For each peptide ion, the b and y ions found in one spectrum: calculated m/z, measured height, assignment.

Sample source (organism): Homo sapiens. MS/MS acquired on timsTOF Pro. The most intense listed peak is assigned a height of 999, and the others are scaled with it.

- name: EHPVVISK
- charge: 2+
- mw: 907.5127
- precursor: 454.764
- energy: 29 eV
m/z (Th)  Rel. Int.  Ion
234.145  999  y2+
267.109  321  b2+
364.162  459  b3+
446.297  486  y4+
463.230  312  b4+
545.366  263  y5+
562.298  303  b5+
642.419  874  y6+
//

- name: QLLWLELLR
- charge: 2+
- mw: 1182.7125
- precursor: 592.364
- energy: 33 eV
m/z (Th)  Rel. Int.  Ion
355.234  451  b3+
401.287  999  y3+
530.330  507  y4+
541.313  390  b4+
643.414  259  y5+
829.493  821  y6+
942.577  370  y7+
1055.661  335  y8+
//

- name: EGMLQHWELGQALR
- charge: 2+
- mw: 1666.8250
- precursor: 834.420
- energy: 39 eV
m/z (Th)  Rel. Int.  Ion
359.240  530  y3+
487.299  825  y4+
544.320  817  y5+
559.254  426  b5+
657.404  912  y6+
696.313  643  b6+
786.447  999  y7+
882.393  469  b7+
972.526  712  y8+
1011.435  817  b8+
1109.585  808  y9+
1237.644  634  y10+
//

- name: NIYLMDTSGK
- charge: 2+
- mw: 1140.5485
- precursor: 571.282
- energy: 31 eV
m/z (Th)  Rel. Int.  Ion
291.166  781  y3+
391.198  999  b3+
392.214  758  y4+
504.282  210  b4+
507.241  854  y5+
635.322  250  b5+
638.281  89  y6+
751.365  741  y7+
914.429  532  y8+
995.450  620  b9+
1027.513  395  y9+
//

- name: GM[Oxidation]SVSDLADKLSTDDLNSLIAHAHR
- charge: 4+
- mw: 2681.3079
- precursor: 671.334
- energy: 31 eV
m/z (Th)  Rel. Int.  Ion
391.165  549  b4+
591.311  842  y5+
593.224  999  b6+
704.395  521  y6+
731.873  963  y13++
775.390  663  y14++
817.479  457  y7+
895.979  728  y16++
904.511  507  y8+
//

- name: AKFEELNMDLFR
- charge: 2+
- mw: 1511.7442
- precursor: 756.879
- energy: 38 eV
m/z (Th)  Rel. Int.  Ion
200.139  98  b2+
322.187  118  y2+
347.208  248  b3+
435.271  555  y3+
476.250  326  b4+
550.298  433  y4+
605.293  283  b5+
681.339  593  y5+
718.377  257  b6+
795.382  950  y6+
832.420  285  b7+
908.466  999  y7+
963.460  69  b8+
1037.508  504  y8+
1078.487  29  b9+
1166.551  617  y9+
1191.571  55  b10+
1313.620  568  y10+
1338.640  54  b11+
1441.714  20  y11+
//

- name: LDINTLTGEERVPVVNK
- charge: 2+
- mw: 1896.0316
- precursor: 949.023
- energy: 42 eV
m/z (Th)  Rel. Int.  Ion
342.202  753  b3+
556.345  528  y5+
557.293  659  b5+
670.377  391  b6+
771.425  188  b7+
828.446  999  b8+
957.489  615  b9+
1126.621  601  y10+
1341.701  420  b12+
1441.801  514  y13+
//

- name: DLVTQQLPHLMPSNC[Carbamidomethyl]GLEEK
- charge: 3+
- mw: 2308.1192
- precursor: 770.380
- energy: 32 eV
m/z (Th)  Rel. Int.  Ion
229.118  479  b2+
328.187  196  b3+
425.192  87  y7++
429.234  255  b4+
517.235  230  y9++
518.282  146  y4+
557.293  162  b5+
573.319  159  b10++
582.755  215  y10++
638.840  255  b11++
639.297  151  y11++
685.352  137  b6+
707.826  214  y12++
756.353  116  y13++
798.436  269  b7+
812.895  207  y14++
849.377  107  y7+
876.924  210  y15++
896.429  148  b16++
936.409  93  y8+
940.953  219  y16++
991.477  999  y17++
1032.547  20  b9+
1033.462  324  y9+
1041.011  328  y18++
1164.502  94  y10+
1276.672  50  b11+
1511.698  132  y13+
//

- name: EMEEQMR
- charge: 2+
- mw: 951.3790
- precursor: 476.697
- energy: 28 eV
m/z (Th)  Rel. Int.  Ion
261.090  341  b2+
306.159  219  y2+
434.218  279  y3+
563.261  557  y4+
692.303  999  y5+
823.344  178  y6+
//